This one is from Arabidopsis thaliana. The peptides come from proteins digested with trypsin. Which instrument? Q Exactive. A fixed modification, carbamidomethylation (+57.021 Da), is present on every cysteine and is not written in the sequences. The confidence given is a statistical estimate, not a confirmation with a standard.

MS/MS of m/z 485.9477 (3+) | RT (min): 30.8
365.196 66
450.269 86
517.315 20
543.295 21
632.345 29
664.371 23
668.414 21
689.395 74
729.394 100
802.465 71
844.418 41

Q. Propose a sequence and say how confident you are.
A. KELLKDPDALWK [99%]

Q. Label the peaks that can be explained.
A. 365.196: y_6++ | 517.315: y_4 | 543.295: y_9++ | 632.345: y_5 | 664.371: y_11++ | 729.394: y_6 | 844.418: y_7

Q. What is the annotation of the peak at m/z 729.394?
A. m/z 729.394: y_6, the last 6 residues (PDALWK), charge 1+.